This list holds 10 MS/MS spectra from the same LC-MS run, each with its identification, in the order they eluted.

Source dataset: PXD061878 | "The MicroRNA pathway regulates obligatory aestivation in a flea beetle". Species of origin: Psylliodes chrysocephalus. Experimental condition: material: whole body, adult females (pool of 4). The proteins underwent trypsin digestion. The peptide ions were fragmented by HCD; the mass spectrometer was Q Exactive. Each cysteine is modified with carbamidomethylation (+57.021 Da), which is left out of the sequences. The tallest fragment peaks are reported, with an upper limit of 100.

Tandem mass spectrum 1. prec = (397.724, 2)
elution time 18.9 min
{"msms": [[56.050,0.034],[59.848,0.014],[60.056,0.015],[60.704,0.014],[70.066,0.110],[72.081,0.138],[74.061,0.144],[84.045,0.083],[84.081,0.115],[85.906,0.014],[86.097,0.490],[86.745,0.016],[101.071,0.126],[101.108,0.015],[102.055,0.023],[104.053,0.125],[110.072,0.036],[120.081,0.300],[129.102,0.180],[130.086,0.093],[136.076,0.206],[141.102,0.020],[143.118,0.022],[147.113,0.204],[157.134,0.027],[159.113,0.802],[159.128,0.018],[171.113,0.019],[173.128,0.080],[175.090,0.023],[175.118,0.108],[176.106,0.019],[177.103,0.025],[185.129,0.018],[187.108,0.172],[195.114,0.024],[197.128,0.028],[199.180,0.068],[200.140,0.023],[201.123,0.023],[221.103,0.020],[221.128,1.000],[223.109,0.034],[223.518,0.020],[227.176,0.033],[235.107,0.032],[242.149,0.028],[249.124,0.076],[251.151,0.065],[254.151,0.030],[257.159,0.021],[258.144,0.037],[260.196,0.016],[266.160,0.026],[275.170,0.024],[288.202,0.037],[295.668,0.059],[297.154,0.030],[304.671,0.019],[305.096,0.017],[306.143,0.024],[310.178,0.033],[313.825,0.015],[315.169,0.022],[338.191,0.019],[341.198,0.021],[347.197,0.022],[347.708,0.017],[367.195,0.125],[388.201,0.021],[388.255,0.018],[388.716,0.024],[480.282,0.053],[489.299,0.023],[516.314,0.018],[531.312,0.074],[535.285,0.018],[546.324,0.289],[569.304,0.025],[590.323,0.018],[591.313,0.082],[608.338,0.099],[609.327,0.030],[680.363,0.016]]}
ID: SVQIGYK
Probability correct: 0.95
Elemental formula: C36H59N9O11 | Calculated mass: 793.4334 Da | Intensity explained: 46% | Protein's organism: Psylliodes chrysocephalus | Residues whose order the peaks leave open: S1-V2
Peak annotations:
147.113  y1
310.178  y2
367.195  y3
480.282  y4
608.338  y5
304.671  y5++
187.108  b2
315.169  b3
129.102  y1-H2O
130.086  y1-NH3
591.313  y5-NH3
297.154  b3-H2O
159.113  a2
388.716  p-H2O++
72.081  imm V
84.045  imm Q-NH3
84.081  imm K-NH3
86.097  imm L/I
101.071  imm Q
101.108  imm K
136.076  imm Y

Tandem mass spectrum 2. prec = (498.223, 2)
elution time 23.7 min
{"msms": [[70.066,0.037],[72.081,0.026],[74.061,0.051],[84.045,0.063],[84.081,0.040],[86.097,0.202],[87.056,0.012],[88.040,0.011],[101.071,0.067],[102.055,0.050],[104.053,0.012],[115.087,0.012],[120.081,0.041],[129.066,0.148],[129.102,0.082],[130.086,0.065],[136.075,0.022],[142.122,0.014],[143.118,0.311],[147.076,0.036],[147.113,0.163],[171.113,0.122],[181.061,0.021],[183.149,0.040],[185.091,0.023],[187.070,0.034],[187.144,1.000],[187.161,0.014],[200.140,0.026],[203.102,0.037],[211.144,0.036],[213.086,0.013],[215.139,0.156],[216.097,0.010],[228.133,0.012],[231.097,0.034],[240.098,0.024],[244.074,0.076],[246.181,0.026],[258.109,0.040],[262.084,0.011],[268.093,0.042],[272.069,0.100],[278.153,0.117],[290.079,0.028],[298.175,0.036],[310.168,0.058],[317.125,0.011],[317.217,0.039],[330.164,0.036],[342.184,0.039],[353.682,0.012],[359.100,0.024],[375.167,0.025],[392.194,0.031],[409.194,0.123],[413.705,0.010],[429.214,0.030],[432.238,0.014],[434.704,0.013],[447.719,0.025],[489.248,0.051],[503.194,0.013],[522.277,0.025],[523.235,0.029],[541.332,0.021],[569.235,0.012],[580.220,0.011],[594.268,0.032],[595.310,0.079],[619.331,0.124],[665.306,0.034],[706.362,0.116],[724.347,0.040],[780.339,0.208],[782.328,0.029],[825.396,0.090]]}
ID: ECSPIMMK
Probability correct: 0.99
Elemental formula: C40H70N10O13S3 | Calculated mass: 994.4286 Da | Intensity explained: 32% | Protein's organism: Psylliodes chrysocephalus | Residues whose order the peaks leave open: E1-C2
Peak annotations:
147.113  y1
278.153  y2
409.194  y3
522.277  y4
619.331  y5
310.168  y5++
706.362  y6
353.682  y6++
290.079  b2
129.102  y1-H2O
130.086  y1-NH3
272.069  b2-H2O
359.100  b3-H2O
569.235  b5-H2O
102.055  a1
262.084  a2
298.175  internal SPI
342.184  internal PIM
429.214  internal SPIM
70.066  imm P
84.045  imm E-H2O
84.081  imm K-NH3
86.097  imm L/I
104.053  imm M

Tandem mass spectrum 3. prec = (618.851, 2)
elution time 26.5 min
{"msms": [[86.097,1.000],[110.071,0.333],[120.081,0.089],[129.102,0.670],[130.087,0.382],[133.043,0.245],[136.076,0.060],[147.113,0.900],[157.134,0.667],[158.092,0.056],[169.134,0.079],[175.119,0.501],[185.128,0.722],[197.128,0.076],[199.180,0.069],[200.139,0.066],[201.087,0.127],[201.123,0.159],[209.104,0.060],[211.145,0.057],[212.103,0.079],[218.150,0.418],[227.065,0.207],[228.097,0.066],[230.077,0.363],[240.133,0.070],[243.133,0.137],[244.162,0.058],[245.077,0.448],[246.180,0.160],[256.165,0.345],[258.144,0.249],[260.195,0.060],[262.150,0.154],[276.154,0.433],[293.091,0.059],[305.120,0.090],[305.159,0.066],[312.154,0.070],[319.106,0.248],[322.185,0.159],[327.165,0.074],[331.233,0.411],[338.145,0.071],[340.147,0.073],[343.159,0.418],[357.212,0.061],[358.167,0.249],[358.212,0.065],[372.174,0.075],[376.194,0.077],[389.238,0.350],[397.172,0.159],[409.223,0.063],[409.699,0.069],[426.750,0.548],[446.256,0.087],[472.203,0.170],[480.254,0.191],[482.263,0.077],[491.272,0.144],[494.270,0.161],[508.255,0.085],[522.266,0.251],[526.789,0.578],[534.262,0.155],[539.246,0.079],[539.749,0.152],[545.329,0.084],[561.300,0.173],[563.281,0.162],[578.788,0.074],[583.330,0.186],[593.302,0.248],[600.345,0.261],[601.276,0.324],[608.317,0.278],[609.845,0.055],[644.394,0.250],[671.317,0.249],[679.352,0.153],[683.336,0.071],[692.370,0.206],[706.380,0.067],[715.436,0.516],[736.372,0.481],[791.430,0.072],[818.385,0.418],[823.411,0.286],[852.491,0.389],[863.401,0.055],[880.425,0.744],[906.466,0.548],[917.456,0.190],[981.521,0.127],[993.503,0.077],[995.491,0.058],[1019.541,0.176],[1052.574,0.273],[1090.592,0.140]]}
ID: ALAEHAVVDLAK
Probability correct: 0.99
Elemental formula: C55H93N15O17 | Calculated mass: 1235.6874 Da | Intensity explained: 51% | Protein's organism: Psylliodes chrysocephalus | Residues whose order the peaks leave open: none
Peak annotations:
147.113  y1
218.150  y2
331.233  y3
446.256  y4
545.329  y5
644.394  y6
715.436  y7
852.491  y8
426.750  y8++
981.521  y9
491.272  y9++
1052.574  y10
526.789  y10++
583.330  y11++
185.128  b2
256.165  b3
522.266  b5
593.302  b6
692.370  b7
791.430  b8
906.466  b9
1019.541  b10
1090.592  b11
129.102  y1-H2O
130.087  y1-NH3
200.139  y2-H2O
201.123  y2-NH3
482.263  y9-H2O++
157.134  a2
494.270  a5
609.845  p-H2O++
201.087  internal AE
209.104  internal HA
338.145  internal AEH
86.097  imm L/I
110.071  imm H
Further peaks fit a co-eluting peptide: EDLGSGAQAFSR, 2+, precursor 619.30. Ions: y1 175.119, b2 245.077, y2 262.150, y4 480.254, y5 608.317, y6 679.352, y7 736.372, y9 880.425, y10 993.503

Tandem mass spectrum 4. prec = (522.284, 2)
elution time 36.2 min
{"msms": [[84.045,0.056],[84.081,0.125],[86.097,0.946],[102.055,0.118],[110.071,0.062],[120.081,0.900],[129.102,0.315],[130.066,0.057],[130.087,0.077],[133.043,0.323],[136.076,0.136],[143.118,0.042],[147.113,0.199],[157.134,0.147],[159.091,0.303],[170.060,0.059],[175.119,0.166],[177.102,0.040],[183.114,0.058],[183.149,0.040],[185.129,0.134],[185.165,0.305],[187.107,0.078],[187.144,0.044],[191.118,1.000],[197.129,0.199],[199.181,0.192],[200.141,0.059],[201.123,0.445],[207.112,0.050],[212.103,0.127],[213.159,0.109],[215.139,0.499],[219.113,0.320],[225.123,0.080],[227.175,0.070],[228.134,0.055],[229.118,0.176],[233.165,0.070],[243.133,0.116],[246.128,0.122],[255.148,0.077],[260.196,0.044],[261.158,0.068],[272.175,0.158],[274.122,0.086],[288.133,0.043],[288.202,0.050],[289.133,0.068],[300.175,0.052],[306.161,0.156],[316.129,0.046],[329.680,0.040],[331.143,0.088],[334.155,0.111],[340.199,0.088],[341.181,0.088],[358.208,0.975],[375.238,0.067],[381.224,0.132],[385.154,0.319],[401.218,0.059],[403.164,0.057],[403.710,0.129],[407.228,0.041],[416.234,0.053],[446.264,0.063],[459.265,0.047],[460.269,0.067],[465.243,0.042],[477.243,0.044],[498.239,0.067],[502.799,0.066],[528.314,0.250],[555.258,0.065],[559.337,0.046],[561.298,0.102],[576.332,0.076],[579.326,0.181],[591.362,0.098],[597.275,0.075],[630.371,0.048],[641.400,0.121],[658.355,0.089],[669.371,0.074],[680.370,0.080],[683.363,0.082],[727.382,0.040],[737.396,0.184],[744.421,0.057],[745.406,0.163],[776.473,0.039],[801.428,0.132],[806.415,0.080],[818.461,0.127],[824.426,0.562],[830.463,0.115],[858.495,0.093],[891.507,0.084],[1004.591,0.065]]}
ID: EICLGIPNK
Probability correct: 0.99
Elemental formula: C45H78N12O14S | Calculated mass: 1042.5481 Da | Intensity explained: 35% | Protein's organism: Psylliodes chrysocephalus | Residues whose order the peaks leave open: E1-I2, G5-I6
Peak annotations:
147.113  y1
261.158  y2
358.208  y3
528.314  y5
641.400  y6
801.428  y7
401.218  y7++
243.133  b2
403.164  b3
129.102  y1-H2O
130.087  y1-NH3
340.199  y3-H2O
341.181  y3-NH3
225.123  b2-H2O
385.154  b3-H2O
498.239  b4-H2O
555.258  b5-H2O
102.055  a1
215.139  a2
331.143  internal CLG
84.045  imm E-H2O
84.081  imm K-NH3
86.097  imm L/I
133.043  imm C(cam)
Further peaks fit a co-eluting peptide: AFSGTGFSLR, 2+, precursor 521.77. Ions: y1 175.119, b2 219.113, y2 288.202, y3 375.238, y5 579.326, y6 680.370, y7 737.396, y8 824.426

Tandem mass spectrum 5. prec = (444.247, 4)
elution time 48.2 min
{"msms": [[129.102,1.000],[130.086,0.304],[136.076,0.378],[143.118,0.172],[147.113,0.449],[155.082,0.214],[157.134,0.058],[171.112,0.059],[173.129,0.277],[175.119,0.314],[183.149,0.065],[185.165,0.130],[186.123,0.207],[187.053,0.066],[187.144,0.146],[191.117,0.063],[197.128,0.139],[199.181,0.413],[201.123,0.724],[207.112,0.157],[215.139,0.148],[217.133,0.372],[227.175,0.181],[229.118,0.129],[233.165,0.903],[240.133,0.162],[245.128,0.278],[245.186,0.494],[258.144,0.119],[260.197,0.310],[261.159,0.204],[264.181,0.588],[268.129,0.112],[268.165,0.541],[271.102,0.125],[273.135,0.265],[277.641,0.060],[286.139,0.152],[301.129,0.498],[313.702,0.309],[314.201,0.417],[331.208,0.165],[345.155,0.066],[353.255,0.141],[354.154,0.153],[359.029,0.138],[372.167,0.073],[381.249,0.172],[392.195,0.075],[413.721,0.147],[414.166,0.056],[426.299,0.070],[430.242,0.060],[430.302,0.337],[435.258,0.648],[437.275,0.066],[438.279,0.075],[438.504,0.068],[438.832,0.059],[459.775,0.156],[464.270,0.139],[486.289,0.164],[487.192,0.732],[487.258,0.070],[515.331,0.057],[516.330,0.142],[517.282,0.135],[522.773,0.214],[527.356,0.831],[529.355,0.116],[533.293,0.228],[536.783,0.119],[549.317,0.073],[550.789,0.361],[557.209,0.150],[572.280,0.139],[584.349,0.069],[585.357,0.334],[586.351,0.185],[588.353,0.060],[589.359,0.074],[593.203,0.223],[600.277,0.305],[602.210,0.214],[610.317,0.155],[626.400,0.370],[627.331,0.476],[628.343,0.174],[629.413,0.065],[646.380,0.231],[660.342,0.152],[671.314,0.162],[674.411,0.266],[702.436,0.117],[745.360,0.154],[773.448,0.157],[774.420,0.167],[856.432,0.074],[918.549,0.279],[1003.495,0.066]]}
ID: HYADLAGKPFFPGLIK
Probability correct: 0.99
Elemental formula: C87H128N20O20 | Calculated mass: 1772.9614 Da | Intensity explained: 35% | Protein's organism: Psylliodes chrysocephalus | Residues whose order the peaks leave open: H1-Y2, G7-K8, P9-F11
Peak annotations:
147.113  y1
260.197  y2
187.144  y3++
430.302  y4
527.356  y5
264.181  y5++
918.549  y8
459.775  y8++
301.129  b2
372.167  b3
487.192  b4
600.277  b5
671.314  b6
856.432  b8
129.102  y1-H2O
130.086  y1-NH3
354.154  b3-H2O
273.135  a2
572.280  a5
268.165  internal PGL
381.249  internal PGLI
392.195  internal PFF
430.242  internal GKPF
136.076  imm Y

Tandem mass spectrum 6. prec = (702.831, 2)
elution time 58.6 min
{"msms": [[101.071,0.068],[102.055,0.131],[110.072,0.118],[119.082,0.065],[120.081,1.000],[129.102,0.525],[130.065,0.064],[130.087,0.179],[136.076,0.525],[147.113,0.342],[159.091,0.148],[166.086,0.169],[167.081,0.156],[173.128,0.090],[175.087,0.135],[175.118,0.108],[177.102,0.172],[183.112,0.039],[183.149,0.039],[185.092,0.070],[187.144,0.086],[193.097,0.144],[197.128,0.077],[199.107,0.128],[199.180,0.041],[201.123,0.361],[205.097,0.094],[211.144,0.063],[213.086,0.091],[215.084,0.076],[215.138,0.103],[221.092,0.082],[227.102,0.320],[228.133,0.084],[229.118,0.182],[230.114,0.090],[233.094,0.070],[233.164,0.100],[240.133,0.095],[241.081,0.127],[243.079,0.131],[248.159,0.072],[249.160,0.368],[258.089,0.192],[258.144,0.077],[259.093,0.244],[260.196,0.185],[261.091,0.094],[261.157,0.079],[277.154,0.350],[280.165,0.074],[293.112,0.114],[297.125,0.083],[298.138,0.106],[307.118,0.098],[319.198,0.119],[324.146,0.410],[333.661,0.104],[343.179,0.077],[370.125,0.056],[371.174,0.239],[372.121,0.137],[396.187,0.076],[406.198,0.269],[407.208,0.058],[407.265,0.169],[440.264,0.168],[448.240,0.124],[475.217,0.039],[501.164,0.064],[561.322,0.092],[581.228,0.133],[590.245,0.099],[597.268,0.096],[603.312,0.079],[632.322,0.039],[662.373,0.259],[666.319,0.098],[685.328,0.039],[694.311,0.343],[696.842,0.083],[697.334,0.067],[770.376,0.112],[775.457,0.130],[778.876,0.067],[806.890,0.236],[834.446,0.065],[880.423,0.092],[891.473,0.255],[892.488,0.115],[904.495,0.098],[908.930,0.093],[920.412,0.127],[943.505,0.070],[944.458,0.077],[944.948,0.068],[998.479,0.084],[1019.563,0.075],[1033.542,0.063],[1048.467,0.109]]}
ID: [Gln->pyro-Glu]-QMEEELTIEATK
Probability correct: 0.99
Elemental formula: C59H97N13O24S | Calculated mass: 1403.6490 Da | Intensity explained: 21% | Protein's organism: Psylliodes chrysocephalus | Residues whose order the peaks leave open: Q1-M2
Peak annotations:
147.113  y1
248.159  y2
319.198  y3
448.240  y4
561.322  y5
662.373  y6
775.457  y7
904.495  y8
1033.542  y9
243.079  b2
372.121  b3
501.164  b4
129.102  y1-H2O
130.087  y1-NH3
215.084  a2
694.311  p-NH3++
101.071  imm Q
102.055  imm E
Further peaks fit a co-eluting peptide: WHPCLPEAGFGYEDEKGGPCIFLK, 4+, precursor 702.58. Ions: y2 260.196, b2 324.146, y3 407.265, b4 581.228, y8 891.473, b7 920.412, y9 1019.563, b9 1048.467

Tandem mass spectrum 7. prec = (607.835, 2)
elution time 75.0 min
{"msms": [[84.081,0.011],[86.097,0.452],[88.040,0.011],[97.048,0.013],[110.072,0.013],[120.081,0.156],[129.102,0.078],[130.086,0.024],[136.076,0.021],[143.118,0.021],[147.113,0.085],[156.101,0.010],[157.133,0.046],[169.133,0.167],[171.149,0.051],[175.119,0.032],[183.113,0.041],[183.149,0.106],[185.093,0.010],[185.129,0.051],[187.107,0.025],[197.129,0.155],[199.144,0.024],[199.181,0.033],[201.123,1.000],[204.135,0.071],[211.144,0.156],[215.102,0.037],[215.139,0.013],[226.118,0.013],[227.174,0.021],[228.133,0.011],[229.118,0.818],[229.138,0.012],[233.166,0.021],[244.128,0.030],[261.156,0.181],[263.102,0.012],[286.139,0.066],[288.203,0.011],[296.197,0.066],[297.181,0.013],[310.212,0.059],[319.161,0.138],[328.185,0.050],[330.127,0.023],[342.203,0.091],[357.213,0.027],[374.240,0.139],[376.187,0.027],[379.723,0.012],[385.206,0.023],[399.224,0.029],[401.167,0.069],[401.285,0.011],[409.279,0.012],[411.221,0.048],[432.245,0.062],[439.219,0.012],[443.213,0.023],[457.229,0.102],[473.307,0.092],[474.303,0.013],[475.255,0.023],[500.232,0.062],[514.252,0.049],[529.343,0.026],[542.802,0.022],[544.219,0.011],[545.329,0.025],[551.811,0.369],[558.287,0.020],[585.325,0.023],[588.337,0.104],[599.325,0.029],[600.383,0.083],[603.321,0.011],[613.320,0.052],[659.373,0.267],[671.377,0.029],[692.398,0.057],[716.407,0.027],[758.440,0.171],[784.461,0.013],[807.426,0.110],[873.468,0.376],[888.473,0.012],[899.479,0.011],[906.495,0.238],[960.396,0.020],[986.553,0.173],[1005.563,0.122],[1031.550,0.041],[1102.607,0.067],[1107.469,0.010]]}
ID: DLLDVADVLNK
Probability correct: 0.99
Elemental formula: C53H91N13O19 | Calculated mass: 1213.6554 Da | Intensity explained: 59% | Protein's organism: Psylliodes chrysocephalus | Residues whose order the peaks leave open: D1-L2
Peak annotations:
147.113  y1
261.156  y2
374.240  y3
473.307  y4
588.337  y5
659.373  y6
758.440  y7
379.723  y7++
873.468  y8
986.553  y9
229.118  b2
342.203  b3
457.229  b4
129.102  y1-H2O
130.086  y1-NH3
244.128  y2-NH3
357.213  y3-NH3
439.219  b4-H2O
88.040  a1
201.123  a2
599.325  p-NH3++
187.107  internal DV-CO
199.181  internal LL-CO
215.102  internal DV
227.174  internal LL
228.133  internal LN
286.139  internal DVA
328.185  internal LDV
385.206  internal VADV
399.224  internal LDVA
401.167  internal DVAD
84.081  imm K-NH3
86.097  imm L/I

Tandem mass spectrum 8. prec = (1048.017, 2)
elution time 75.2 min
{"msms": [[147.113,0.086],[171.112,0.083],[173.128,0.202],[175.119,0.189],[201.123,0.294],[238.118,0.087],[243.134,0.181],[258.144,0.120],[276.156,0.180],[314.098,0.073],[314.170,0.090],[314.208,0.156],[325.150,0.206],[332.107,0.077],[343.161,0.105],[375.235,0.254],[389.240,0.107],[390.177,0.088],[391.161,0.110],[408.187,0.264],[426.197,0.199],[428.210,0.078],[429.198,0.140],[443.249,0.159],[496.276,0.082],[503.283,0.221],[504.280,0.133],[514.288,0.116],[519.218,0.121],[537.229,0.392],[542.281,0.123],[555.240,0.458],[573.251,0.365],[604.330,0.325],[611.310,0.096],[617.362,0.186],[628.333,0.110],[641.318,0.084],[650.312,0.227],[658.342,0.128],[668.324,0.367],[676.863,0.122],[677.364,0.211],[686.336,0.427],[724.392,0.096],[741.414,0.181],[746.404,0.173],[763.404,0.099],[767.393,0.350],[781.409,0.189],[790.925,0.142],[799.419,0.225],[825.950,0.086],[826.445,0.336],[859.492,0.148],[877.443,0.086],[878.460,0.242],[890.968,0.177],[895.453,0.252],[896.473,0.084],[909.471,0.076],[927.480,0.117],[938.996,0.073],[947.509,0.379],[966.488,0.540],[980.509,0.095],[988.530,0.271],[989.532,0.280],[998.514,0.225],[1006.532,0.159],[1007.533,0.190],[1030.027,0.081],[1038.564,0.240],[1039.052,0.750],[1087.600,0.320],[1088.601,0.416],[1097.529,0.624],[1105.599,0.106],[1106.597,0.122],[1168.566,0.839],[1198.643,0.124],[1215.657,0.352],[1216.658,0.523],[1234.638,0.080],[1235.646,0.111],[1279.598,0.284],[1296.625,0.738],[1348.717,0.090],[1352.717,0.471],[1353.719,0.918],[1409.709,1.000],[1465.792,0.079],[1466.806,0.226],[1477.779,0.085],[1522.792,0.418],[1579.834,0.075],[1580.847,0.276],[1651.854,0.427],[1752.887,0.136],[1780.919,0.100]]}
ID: SGPTTEILQAMAQYTNIEK
Probability correct: 0.90
Elemental formula: C90H147N23O32S | Calculated mass: 2094.0303 Da | Intensity explained: 43% | Protein's organism: Psylliodes chrysocephalus | Residues whose order the peaks leave open: S1-T4, T5-E6
Peak annotations:
147.113  y1
276.156  y2
389.240  y3
503.283  y4
604.330  y5
767.393  y6
895.453  y7
966.488  y8
1097.529  y9
1168.566  y10
1296.625  y11
1409.709  y12
1522.792  y13
1752.887  y15
343.161  b4
573.251  b6
686.336  b7
799.419  b8
927.480  b9
998.514  b10
258.144  y2-H2O
877.443  y7-H2O
1279.598  y11-NH3
325.150  b4-H2O
426.197  b5-H2O
555.240  b6-H2O
668.324  b7-H2O
781.409  b8-H2O
909.471  b9-H2O
980.509  b10-H2O
658.342  a7
243.134  internal EI
429.198  internal PTTE
542.281  internal PTTEI
Further peaks fit a co-eluting peptide: SILEANLHQVEIELESIR, 2+, precursor 1047.07. Ions: y1 175.119, b2 201.123, b3 314.208, y3 375.235, b4 443.249, y4 504.280, b5 514.288, y5 617.362, b6 628.333, b7 741.414, y6 746.404, y7 859.492, y8 988.530, b9 1006.532, y9 1087.600, b10 1105.599, y10 1215.657, b11 1234.638, y11 1352.717, y12 1465.792, y13 1579.834

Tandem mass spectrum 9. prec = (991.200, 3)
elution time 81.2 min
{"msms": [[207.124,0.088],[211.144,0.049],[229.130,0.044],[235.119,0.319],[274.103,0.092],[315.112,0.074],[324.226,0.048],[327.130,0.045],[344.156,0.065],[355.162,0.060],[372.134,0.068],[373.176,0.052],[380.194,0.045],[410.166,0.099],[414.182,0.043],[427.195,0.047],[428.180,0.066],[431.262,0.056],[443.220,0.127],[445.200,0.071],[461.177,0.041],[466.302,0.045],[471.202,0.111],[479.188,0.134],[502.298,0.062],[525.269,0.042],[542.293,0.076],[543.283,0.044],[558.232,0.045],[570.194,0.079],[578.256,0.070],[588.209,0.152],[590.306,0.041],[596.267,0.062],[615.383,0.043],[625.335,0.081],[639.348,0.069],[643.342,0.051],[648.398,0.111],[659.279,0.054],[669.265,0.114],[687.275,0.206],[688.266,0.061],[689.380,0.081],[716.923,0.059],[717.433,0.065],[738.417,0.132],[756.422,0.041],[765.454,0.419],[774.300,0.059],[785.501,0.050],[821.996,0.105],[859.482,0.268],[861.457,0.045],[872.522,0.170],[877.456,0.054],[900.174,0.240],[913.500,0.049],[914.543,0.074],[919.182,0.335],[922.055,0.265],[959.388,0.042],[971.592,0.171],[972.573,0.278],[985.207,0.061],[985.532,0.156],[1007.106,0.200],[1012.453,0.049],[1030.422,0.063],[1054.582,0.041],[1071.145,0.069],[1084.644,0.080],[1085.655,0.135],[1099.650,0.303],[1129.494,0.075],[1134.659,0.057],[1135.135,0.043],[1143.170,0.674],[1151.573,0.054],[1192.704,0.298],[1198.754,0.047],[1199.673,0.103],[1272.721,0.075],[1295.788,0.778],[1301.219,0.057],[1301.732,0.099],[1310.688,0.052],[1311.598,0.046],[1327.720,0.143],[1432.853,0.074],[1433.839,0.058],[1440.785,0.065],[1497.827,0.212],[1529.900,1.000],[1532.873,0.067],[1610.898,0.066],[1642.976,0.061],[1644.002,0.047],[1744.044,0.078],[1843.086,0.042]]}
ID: TDGPGCVSGQAVVTIPHPLILGIVNAVMR
Probability correct: 0.99
Elemental formula: C130H219N37O38S2 | Calculated mass: 2970.5783 Da | Intensity explained: 74% | Protein's organism: Psylliodes chrysocephalus | Residues whose order the peaks leave open: T1-D2, G22-I23, N25-R29
Peak annotations:
590.306  y5
689.380  y6
859.482  y8
972.573  y9
1085.655  y10
1198.754  y11
1295.788  y12
648.398  y12++
1432.853  y13
716.923  y13++
1529.900  y14
765.454  y14++
1642.976  y15
821.996  y15++
1744.044  y16
872.522  y16++
1843.086  y17
922.055  y17++
971.592  y18++
1007.106  y19++
1071.145  y20++
1099.650  y21++
1143.170  y22++
1192.704  y23++
1272.721  y24++
1301.219  y25++
900.174  y26+++
919.182  y27+++
274.103  b3
428.180  b5
588.209  b6
687.275  b7
774.300  b8
959.388  b10
1030.422  b11
1129.494  b12
1134.659  y22-NH3++
410.166  b5-H2O
570.194  b6-H2O
669.265  b7-H2O
1311.598  b14-H2O
659.279  a7
985.207  p-H2O+++
985.532  p-NH3+++
207.124  internal PH-CO
211.144  internal IP
235.119  internal PH
315.112  internal PGC
324.226  internal PLI
327.130  internal DGPG
344.156  internal SGQA
372.134  internal GPGC
414.182  internal PGCV
558.232  internal PGCVSG
1301.732  y25++ isotope
Further peaks fit a co-eluting peptide: GDTVLGIQDGIEGLLAGNIK, 2+, precursor 992.04. Ions: y4 431.262, y5 502.298, y6 615.383, y11 1084.644, y13 1327.720, y15 1497.827

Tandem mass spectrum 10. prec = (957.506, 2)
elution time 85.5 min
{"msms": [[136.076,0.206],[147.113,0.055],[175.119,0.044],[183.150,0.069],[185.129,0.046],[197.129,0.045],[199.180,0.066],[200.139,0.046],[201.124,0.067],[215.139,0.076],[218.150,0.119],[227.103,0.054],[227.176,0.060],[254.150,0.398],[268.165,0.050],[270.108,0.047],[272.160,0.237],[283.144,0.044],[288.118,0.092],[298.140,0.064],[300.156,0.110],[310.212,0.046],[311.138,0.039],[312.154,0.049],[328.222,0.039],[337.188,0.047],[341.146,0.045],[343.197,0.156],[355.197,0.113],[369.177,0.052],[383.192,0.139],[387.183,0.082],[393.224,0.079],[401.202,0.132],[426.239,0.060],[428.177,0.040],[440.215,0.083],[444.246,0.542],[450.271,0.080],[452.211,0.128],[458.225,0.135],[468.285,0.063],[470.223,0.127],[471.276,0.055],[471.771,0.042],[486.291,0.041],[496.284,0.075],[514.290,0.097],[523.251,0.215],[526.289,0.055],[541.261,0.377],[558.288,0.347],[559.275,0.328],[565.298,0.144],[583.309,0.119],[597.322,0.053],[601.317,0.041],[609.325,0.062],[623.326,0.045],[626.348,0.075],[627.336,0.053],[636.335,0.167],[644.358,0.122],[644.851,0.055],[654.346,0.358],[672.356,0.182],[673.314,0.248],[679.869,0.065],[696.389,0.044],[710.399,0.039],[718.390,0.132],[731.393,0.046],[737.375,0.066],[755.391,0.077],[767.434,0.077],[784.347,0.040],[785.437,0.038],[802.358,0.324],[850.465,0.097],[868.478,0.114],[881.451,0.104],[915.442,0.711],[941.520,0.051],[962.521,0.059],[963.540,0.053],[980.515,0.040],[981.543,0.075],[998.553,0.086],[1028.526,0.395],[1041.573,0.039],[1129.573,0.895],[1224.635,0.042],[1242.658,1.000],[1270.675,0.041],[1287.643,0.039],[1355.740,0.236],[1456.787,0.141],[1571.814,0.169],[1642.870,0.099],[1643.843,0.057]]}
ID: ASIADTIITIIEDNPEAK
Probability correct: 0.99
Elemental formula: C83H140N20O31 | Calculated mass: 1912.9993 Da | Intensity explained: 68% | Protein's organism: Psylliodes chrysocephalus | Residues whose order the peaks leave open: A1-I3, P15-E16
Peak annotations:
147.113  y1
218.150  y2
444.246  y4
558.288  y5
673.314  y6
802.358  y7
915.442  y8
1028.526  y9
1129.573  y10
1242.658  y11
1355.740  y12
1456.787  y13
1571.814  y14
272.160  b3
343.197  b4
458.225  b5
559.275  b6
672.356  b7
785.437  b8
200.139  y2-H2O
201.124  y2-NH3
426.239  y4-H2O
784.347  y7-H2O
254.150  b3-H2O
440.215  b5-H2O
541.261  b6-H2O
654.346  b7-H2O
767.434  b8-H2O
868.478  b9-H2O
644.358  a7
185.129  internal IA
197.129  internal TI-H2O
199.180  internal II-CO
215.139  internal TI
227.103  internal PE
227.176  internal II
270.108  internal ADT-H2O
288.118  internal ADT
298.140  internal PEA
300.156  internal IAD
310.212  internal TII-H2O
328.222  internal TII
341.146  internal NPE
401.202  internal IADT